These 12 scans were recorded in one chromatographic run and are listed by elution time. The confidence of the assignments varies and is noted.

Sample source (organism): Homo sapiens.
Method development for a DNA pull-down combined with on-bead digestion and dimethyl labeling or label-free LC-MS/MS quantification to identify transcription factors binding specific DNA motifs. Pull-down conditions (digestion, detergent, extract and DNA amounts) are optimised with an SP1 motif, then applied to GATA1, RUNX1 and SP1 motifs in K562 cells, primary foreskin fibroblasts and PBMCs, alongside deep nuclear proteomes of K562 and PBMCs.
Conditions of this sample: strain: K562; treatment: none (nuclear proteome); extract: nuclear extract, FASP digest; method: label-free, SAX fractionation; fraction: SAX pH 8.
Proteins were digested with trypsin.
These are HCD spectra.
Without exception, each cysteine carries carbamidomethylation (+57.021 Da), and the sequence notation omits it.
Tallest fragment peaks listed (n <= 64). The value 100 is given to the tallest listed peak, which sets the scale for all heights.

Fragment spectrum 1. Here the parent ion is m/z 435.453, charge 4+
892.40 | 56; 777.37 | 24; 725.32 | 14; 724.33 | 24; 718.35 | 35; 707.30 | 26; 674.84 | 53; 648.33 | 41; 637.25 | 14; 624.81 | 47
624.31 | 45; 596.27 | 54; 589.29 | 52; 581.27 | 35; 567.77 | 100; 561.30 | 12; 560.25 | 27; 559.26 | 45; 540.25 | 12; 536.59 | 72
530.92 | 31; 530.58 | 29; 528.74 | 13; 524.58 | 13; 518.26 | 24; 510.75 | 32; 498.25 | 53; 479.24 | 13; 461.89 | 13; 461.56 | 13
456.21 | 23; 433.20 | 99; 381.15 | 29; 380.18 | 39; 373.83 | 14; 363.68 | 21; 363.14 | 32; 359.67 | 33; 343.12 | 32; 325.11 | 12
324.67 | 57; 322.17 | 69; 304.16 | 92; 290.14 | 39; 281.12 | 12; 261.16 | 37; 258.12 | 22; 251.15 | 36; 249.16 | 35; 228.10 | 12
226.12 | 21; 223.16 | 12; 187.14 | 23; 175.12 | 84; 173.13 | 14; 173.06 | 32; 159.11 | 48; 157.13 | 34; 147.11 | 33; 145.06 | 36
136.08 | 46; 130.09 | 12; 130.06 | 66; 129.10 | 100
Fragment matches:
- 145.06: int(GS)
- 173.06: int(N[+0.9840]G)
- 175.12: y1
- 304.16: y2
- 324.67: y5^2+
- 380.18: y6-H2O^2+
- 433.20: y3
- 479.24: y12^3+
- 498.25: y13^3+
- 510.75: y8^2+
- 536.59: y14^3+
- 559.26: y9-NH3^2+
- 561.30: y4
- 567.77: y9^2+
- 624.31: y10^2+
- 624.81: y10^2+ M+1
- 648.33: y5
- 674.84: y11^2+
- 718.35: y12^2+
- 777.37: y6
- 892.40: y7
Best candidate: MN[+0.9840]GSTLNKDESKEER
Assignment confidence: secure
Intensity explained: 46%
Bonds covered: 14 of 14
Protein: Ubiquitin carboxyl-terminal hydrolase 48 (USP48, Q86UV5)

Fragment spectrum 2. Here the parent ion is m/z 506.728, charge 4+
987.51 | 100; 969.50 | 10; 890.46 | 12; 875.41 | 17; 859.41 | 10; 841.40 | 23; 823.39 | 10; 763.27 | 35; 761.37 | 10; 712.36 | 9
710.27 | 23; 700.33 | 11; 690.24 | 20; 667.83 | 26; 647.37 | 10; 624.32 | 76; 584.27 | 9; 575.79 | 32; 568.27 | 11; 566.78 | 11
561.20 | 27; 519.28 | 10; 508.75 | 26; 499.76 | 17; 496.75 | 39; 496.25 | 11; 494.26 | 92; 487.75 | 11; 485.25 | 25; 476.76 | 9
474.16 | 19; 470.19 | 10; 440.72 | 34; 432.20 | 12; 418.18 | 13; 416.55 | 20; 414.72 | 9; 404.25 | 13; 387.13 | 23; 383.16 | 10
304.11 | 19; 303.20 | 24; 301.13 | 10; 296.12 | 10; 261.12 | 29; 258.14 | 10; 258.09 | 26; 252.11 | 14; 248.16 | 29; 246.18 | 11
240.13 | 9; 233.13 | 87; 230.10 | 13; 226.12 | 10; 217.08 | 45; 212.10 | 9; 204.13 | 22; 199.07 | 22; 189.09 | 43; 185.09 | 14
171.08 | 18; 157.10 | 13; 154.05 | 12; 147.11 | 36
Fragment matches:
- 147.11: y1
- 157.10: int(SP-CO)
- 185.09: int(SP)
- 189.09: a2
- 199.07: b2-H2O
- 212.10: int(PN)
- 217.08: b2
- 230.10: int(PC-CO)
- 233.13: int(PY-CO)
- 258.09: int(PC)
- 258.14: y2-H2O
- 261.12: int(PY)
- 304.11: b3
- 383.16: b4-H2O
- 387.13: int(PCE)
- 404.25: y3
- 416.55: y10^3+
- 474.16: int(ESPC)
- 485.25: y8-H2O^2+
- 494.26: y8^2+
- 519.28: y4
- 561.20: b5
- 566.78: y9-H2O^2+
- 575.79: y9^2+
- 584.27: int(PNEKD)
- 624.32: y10^2+
- 647.37: y5
- 667.83: y11^2+
- 690.24: b6
- 712.36: int(PNEKDK)
- 890.46: y7
- 969.50: y8-H2O
- 987.51: y8
Best candidate: SESPCESPYPNEKDKEK
Assignment confidence: secure
Intensity explained: 64%
Bonds covered: 12 of 16
Protein: THO complex subunit 2 (THOC2, Q8NI27)

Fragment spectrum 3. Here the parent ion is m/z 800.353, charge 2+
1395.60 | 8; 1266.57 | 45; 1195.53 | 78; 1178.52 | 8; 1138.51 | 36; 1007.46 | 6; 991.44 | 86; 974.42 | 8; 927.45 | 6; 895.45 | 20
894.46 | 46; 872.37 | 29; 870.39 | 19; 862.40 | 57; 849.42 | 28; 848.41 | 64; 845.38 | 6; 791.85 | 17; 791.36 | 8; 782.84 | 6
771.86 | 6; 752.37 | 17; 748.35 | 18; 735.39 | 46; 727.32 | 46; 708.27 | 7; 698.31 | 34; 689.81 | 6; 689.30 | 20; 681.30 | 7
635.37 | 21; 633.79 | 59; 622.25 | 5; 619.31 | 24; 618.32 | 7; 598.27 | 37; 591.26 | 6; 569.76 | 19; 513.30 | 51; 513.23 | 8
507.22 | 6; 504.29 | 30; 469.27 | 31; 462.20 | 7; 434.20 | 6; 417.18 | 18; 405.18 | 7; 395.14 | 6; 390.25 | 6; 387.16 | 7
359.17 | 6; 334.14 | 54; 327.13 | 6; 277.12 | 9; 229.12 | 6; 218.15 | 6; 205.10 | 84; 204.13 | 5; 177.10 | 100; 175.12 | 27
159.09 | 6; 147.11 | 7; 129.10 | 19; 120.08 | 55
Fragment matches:
- 120.08: Imm-F
- 175.12: y1
- 177.10: a2
- 205.10: b2
- 277.12: int(FE)
- 334.14: b3
- 387.16: b4-H2O
- 390.25: y3
- 405.18: b4
- 434.20: a5
- 462.20: b5
- 504.29: y4
- 569.76: y9^2+
- 598.27: y10^2+
- 619.31: y5
- 633.79: y11^2+
- 689.30: y12-H2O^2+
- 698.31: y12^2+
- 748.35: y6
- 791.36: prec-H2O^2+
- 845.38: y7-NH3
- 862.40: y7
- 974.42: y8-NH3
- 991.44: y8
- 1138.51: y9
- 1195.53: y10
- 1266.57: y11
- 1395.60: y12
Best candidate: GFEAGFENEDNSKR
Assignment confidence: secure
Intensity explained: 61%
Bonds covered: 11 of 13
Protein: Zinc finger and SCAN domain-containing protein 29 (ZSCAN29, Q8IWY8)

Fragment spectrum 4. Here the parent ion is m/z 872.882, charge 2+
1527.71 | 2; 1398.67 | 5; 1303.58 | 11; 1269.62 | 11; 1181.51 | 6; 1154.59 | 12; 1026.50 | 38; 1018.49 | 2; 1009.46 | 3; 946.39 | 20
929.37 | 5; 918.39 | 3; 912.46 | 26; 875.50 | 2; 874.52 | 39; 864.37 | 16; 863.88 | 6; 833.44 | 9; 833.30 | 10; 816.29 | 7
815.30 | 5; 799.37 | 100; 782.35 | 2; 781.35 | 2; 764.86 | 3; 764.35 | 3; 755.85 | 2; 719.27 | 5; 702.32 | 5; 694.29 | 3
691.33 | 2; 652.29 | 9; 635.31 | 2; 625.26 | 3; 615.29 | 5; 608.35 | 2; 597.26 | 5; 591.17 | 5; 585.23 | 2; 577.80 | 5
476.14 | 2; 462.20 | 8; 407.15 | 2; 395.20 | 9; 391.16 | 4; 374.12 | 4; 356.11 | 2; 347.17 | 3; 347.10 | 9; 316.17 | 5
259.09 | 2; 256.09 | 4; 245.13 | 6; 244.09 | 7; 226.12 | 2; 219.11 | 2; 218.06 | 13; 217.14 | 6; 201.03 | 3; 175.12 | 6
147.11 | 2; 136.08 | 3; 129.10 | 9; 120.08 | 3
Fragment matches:
- 136.08: Imm-Y
- 175.12: y1
- 218.06: b2
- 259.09: int(EE)
- 347.10: b3
- 356.11: int(EED-H2O)
- 374.12: int(EED)
- 395.20: y3
- 462.20: int(PSGYG)
- 476.14: b4
- 577.80: y10^2+
- 591.17: b5
- 615.29: y5
- 625.26: int(PSGYGY)
- 635.31: y11^2+
- 691.33: y12-NH3^2+
- 702.32: y6
- 719.27: b6
- 755.85: y13-NH3^2+
- 764.35: y13^2+
- 764.86: y13^2+ M+1
- 781.35: y7-H2O
- 782.35: y7-NH3
- 799.37: y7
- 815.30: b7-H2O
- 816.29: b7-NH3
- 833.30: b7
- 863.88: prec-H2O^2+
- 864.37: prec-NH3^2+
- 912.46: y8
- 918.39: a8
- 929.37: b8-NH3
- 946.39: b8
- 1009.46: y9-NH3
- 1026.50: y9
- 1154.59: y10
- 1269.62: y11
- 1398.67: y12
- 1527.71: y13
Best candidate: GCEEDKNLPSGYGYR
Assignment confidence: secure
Intensity explained: 71%
Bonds covered: 11 of 14
Protein: Inositol hexakisphosphate and diphosphoinositol-pentakisphosphate kinase 2 (PPIP5K2, O43314)

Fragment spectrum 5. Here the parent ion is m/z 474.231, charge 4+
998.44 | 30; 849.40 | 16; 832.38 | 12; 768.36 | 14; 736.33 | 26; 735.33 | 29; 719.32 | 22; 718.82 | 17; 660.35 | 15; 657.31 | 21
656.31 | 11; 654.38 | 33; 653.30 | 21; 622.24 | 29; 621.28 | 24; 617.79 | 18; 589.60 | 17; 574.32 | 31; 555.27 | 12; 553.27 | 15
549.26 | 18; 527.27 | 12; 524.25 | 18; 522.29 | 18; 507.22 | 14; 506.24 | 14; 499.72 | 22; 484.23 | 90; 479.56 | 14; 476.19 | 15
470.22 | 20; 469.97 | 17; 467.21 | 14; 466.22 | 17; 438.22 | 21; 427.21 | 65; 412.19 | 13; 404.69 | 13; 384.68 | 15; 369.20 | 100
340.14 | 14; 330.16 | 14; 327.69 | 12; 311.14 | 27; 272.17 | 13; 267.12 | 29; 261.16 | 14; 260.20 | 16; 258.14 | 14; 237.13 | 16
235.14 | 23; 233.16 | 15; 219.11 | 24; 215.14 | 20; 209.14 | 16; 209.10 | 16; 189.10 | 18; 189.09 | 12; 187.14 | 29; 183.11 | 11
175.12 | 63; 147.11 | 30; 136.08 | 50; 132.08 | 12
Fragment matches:
- 175.12: y1
- 311.14: y5^2+
- 330.16: int(DTI)
- 340.14: int(MAH)
- 369.20: y3
- 384.68: y6^2+
- 412.19: y10^3+
- 466.22: y4-H2O
- 469.97: prec-NH3^4+
- 470.22: prec-NH3^4+ M+1
- 479.56: y12^3+
- 484.23: y4
- 499.72: y8^2+
- 549.26: y9^2+
- 555.27: b10-NH3^2+
- 617.79: y10^2+
- 621.28: y5
- 653.30: y11^2+
- 660.35: b6
- 718.82: y12^2+
- 719.32: y12^2+ M+1
- 768.36: y6
- 998.44: y8
Best candidate: KDTIMAHVTEFHN[+0.9840]GHR
Assignment confidence: secure
Intensity explained: 43%
Bonds covered: 10 of 15
Protein: E3 SUMO-protein ligase ZNF451 (ZNF451, Q9Y4E5)

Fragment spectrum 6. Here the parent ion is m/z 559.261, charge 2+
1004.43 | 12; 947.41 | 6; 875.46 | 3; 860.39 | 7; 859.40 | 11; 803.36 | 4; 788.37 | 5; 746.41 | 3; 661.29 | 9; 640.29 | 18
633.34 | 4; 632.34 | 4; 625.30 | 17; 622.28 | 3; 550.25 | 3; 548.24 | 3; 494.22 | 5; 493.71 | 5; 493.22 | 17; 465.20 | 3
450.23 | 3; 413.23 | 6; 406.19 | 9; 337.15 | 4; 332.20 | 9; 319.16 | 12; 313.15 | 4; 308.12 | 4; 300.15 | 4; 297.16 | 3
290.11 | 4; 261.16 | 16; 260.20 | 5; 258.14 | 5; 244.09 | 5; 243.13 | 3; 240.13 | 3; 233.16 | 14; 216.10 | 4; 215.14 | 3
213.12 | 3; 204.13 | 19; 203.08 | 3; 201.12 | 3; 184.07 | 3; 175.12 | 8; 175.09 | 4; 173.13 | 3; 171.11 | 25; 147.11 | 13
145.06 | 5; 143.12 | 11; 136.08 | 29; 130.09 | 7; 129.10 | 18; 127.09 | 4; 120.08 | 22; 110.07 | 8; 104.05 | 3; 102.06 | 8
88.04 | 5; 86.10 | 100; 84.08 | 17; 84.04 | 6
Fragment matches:
- 84.08: Imm-K-NH3
- 86.10: Imm-L/I
- 120.08: Imm-F
- 129.10: y1-H2O
- 130.09: y1-NH3
- 136.08: Imm-Y
- 143.12: a2
- 145.06: int(GS)
- 147.11: y1
- 171.11: b2
- 204.13: y2
- 240.13: b3-H2O
- 258.14: b3
- 290.11: int(SGY-H2O)
- 297.16: b4-H2O
- 308.12: int(SGY)
- 319.16: y3
- 406.19: y4
- 465.20: y9-H2O^2+
- 493.22: y5
- 493.71: y10-H2O^2+
- 494.22: y10-H2O^2+ M+1
- 550.25: prec-H2O^2+
- 622.28: y6-H2O
- 640.29: y6
- 803.36: y7
- 947.41: y9
- 1004.43: y10
Best candidate: LGSGYFSSN[+0.9840]GK
Assignment confidence: secure
Intensity explained: 65%
Bonds covered: 10 of 10
Protein: Cell division cycle-associated protein 2 (CDCA2, Q69YH5)

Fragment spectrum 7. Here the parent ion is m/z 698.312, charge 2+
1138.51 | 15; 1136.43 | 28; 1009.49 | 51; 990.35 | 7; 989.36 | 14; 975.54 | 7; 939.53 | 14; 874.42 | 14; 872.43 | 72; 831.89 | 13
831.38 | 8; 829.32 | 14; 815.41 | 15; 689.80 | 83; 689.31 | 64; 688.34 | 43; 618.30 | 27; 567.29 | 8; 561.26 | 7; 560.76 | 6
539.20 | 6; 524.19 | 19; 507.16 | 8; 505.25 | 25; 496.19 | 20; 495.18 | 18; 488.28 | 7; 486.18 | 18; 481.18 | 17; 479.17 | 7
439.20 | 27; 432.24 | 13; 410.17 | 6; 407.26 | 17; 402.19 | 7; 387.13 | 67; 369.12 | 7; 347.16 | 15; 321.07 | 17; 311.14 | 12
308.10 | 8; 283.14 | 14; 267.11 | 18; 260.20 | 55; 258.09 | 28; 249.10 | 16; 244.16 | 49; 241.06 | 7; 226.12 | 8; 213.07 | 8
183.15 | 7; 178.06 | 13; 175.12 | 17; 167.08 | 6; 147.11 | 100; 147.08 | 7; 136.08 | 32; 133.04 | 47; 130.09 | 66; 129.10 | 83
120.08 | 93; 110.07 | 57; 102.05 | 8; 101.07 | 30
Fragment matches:
- 102.05: Imm-E
- 110.07: Imm-H
- 120.08: Imm-F
- 129.10: y1-H2O
- 130.09: y1-NH3
- 133.04: a1
- 147.11: y1
- 249.10: int(EH-H2O)
- 258.09: b2
- 260.20: y2
- 267.11: int(EH)
- 308.10: int(FC)
- 369.12: b3-H2O
- 387.13: b3
- 407.26: y3
- 486.18: b8-H2O^2+
- 495.18: b8^2+
- 496.19: a4
- 505.25: y8^2+
- 524.19: b4
- 560.76: y9-H2O^2+
- 561.26: y9-H2O^2+ M+1
- 567.29: y4
- 618.30: y10^2+
- 689.31: prec-H2O^2+
- 689.80: prec-NH3^2+
- 815.41: y6
- 829.32: b7
- 872.43: y7
- 989.36: b8
- 1009.49: y8
- 1136.43: b9
Best candidate: CPEHGTFCFLK
Assignment confidence: secure
Intensity explained: 72%
Bonds covered: 9 of 10
Protein: Transcription termination factor 2 (TTF2, Q9UNY4)

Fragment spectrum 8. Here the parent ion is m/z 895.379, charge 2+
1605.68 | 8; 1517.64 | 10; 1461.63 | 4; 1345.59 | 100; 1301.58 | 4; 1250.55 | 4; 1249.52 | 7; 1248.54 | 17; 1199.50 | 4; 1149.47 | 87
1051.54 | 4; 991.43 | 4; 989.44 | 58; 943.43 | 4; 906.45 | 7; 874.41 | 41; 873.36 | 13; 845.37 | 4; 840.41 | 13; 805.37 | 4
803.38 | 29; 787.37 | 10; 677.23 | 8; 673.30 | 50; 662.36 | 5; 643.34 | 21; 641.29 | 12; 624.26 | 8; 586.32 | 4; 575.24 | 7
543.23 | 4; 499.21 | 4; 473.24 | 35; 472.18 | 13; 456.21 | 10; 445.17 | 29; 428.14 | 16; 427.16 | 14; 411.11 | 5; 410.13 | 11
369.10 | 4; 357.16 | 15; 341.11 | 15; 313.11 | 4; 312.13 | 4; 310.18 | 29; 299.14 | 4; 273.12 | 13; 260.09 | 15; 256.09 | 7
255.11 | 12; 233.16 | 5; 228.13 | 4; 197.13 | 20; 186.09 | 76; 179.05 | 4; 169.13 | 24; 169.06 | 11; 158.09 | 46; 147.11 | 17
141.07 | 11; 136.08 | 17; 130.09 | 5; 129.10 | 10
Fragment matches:
- 129.10: y1-H2O
- 130.09: y1-NH3
- 136.08: Imm-Y
- 147.11: y1
- 158.09: a2
- 169.06: b2-NH3
- 169.13: int(PV-CO)
- 186.09: b2
- 197.13: int(PV)
- 255.11: b3-H2O
- 256.09: b3-NH3
- 260.09: int(SGD)
- 273.12: b3
- 310.18: y2
- 312.13: b4-H2O
- 313.11: b4-NH3
- 357.16: int(PVC)
- 427.16: b5-H2O
- 428.14: b5-NH3
- 445.17: b5
- 472.18: int(DPVC)
- 473.24: y3
- 575.24: y9^2+
- 586.32: y4
- 624.26: b7-NH3
- 641.29: b7
- 643.34: y5
- 673.30: y11^2+
- 803.38: y6
- 874.41: y7
- 989.44: y8
- 1149.47: y9
- 1248.54: y10
- 1345.59: y11
- 1517.64: y13
Best candidate: NASGDPVCN[+0.9840]ACGLYYK
Assignment confidence: secure
Intensity explained: 82%
Bonds covered: 13 of 15
Protein: Erythroid transcription factor (GATA1, P15976)

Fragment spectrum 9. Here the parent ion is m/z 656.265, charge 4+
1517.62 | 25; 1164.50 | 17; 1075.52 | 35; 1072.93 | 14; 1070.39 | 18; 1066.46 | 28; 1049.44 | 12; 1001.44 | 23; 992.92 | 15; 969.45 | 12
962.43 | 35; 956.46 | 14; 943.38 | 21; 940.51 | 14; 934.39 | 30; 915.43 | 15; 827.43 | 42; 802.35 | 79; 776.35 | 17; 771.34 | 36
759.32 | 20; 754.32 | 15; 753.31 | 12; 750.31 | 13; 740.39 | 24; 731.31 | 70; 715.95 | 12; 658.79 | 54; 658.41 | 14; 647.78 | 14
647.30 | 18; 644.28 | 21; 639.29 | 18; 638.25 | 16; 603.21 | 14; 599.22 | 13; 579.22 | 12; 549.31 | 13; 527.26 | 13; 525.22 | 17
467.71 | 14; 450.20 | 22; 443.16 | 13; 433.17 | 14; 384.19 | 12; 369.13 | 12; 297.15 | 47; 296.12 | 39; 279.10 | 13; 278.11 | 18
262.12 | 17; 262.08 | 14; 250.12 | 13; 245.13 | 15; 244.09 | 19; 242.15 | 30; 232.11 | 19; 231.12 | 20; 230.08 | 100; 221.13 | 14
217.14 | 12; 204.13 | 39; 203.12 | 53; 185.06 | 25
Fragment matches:
- 204.13: y2
- 230.08: b2
- 369.13: int(ACH)
- 433.17: y4-NH3
- 450.20: y4
- 603.21: int(PTEDC)
- 644.28: y6
- 731.31: y7
- 750.31: y14-H2O^2+
- 759.32: y14^2+
- 802.35: y8
- 915.43: y9
- 943.38: y17^2+
- 992.92: y18^2+
- 1072.93: y19^2+
- 1517.62: y14
Best candidate: NN[+0.9840]FTCVACHPTEDCIASGHMDGK
Assignment confidence: uncertain
Next best: N[+0.9840]NFTCVACHPTEDCIASGHMDGK - uncertain
Protein: WD repeat-containing protein 75 (WDR75, Q8IWA0)

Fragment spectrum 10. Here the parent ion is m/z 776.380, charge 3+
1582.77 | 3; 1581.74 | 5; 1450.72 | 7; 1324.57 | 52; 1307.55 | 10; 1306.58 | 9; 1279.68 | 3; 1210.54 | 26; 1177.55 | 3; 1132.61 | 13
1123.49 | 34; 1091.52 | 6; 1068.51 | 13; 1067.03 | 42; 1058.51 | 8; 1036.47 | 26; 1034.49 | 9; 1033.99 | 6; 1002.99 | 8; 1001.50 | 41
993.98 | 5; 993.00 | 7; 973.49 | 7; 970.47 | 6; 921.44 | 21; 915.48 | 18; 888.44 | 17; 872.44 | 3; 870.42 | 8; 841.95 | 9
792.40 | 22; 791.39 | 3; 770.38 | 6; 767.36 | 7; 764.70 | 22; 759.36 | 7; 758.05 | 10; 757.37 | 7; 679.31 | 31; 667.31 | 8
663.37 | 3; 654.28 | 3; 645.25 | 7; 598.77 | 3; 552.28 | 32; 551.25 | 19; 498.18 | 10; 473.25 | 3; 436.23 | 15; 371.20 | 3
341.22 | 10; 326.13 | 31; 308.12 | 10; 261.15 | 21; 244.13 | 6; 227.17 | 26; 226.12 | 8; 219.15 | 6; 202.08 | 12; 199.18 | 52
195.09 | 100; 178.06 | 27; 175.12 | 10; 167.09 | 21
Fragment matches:
- 167.09: a2
- 195.09: b2
- 244.13: y2-NH3
- 261.15: y2
- 308.12: b3-H2O
- 326.13: b3
- 371.20: y3-H2O
- 498.18: b5
- 552.28: y4
- 645.25: b6
- 667.31: y5
- 757.37: y20^3+
- 770.38: prec-H2O^3+
- 841.95: y15^2+
- 888.44: b17^2+
- 915.48: y16^2+
- 993.00: y18-NH3^2+
- 1001.50: y18^2+
- 1033.99: b19^2+
- 1034.49: b19^2+ M+1
- 1058.51: y19-NH3^2+
- 1067.03: y19^2+
- 1132.61: y10
- 1177.55: b11-H2O
Best candidate: GHMGDFGSIHRPGIVVDYQNK
Assignment confidence: probable
Intensity explained: 44%
Bonds covered: 9 of 20
Protein: DBIRD complex subunit ZNF326 (ZNF326, Q5BKZ1)

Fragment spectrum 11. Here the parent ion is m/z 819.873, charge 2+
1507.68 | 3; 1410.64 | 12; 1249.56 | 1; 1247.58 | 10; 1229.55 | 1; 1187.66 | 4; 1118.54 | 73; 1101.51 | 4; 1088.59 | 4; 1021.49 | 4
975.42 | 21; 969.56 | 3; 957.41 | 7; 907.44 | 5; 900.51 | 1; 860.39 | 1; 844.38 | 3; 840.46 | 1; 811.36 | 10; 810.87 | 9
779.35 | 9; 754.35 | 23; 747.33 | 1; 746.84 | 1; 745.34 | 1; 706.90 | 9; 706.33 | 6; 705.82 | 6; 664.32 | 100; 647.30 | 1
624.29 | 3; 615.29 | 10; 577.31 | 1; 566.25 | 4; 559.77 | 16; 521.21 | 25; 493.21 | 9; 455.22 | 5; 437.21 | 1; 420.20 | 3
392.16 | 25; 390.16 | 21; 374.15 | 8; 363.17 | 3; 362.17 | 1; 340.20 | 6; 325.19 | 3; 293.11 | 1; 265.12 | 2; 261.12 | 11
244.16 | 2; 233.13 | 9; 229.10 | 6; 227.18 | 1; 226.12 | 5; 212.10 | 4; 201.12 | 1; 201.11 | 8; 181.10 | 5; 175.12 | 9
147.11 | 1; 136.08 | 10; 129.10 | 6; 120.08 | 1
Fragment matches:
- 120.08: Imm-F
- 136.08: Imm-Y
- 175.12: y1
- 201.11: a2
- 212.10: int(PN)
- 229.10: b2
- 233.13: int(PY-CO)
- 261.12: int(PY)
- 265.12: int(YE-CO)
- 293.11: int(YE)
- 340.20: int(PNK)
- 374.15: b3-H2O
- 390.16: int(PYE)
- 392.16: b3
- 420.20: y4
- 455.22: int(PNKD)
- 493.21: a4
- 521.21: b4
- 559.77: y10^2+
- 615.29: y11-H2O^2+
- 624.29: y11^2+
- 647.30: y6-NH3
- 664.32: y6
- 705.82: y12^2+
- 706.33: y12^2+ M+1
- 745.34: y13-H2O^2+
- 754.35: y13^2+
- 779.35: y7
- 810.87: prec-H2O^2+
- 811.36: prec-NH3^2+
- 860.39: b7
- 907.44: y8
- 957.41: b8-H2O
- 975.42: b8
- 1021.49: y9
- 1101.51: y10-NH3
- 1118.54: y10
- 1247.58: y11
- 1410.64: y12
- 1507.68: y13
Best candidate: MPYEPNKDPFGGMR
Assignment confidence: secure
Intensity explained: 88%
Bonds covered: 10 of 13
Protein: AT-rich interactive domain-containing protein 1B (ARID1B, Q8NFD5)

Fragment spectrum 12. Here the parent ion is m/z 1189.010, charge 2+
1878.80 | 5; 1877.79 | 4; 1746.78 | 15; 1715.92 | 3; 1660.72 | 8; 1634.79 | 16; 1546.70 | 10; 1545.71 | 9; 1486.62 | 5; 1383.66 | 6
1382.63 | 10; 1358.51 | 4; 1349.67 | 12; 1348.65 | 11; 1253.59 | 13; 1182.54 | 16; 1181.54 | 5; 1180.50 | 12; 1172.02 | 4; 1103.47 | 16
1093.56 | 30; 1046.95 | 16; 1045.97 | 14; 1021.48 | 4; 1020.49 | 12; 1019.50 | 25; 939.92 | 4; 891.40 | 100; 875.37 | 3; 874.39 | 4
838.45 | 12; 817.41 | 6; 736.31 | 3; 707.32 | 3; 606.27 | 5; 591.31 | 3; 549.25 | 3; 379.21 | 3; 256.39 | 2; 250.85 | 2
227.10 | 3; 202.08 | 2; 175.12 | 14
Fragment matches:
- 175.12: y1
- 549.25: y5
- 606.27: y6
- 707.32: y7
- 874.39: y16^2+
- 891.40: y9
- 939.92: y17^2+
- 1019.50: y10
- 1103.47: y20^2+
- 1180.50: prec-NH3^2+
- 1182.54: y11
- 1253.59: y12
- 1358.51: b12
- 1382.63: y13
- 1486.62: b13
- 1545.71: y14
- 1660.72: y15
- 1878.80: y17
Best candidate: GNNNVMSN[+0.9840]YEAYKPSTGAMGDR
Assignment confidence: uncertain
Next best: GNN[+0.9840]NVMSNYEAYKPSTGAMGDR - outside chance; GN[+0.9840]NNVMSNYEAYKPSTGAMGDR - outside chance
Protein: ATP-dependent RNA helicase DDX42 (DDX42, Q86XP3)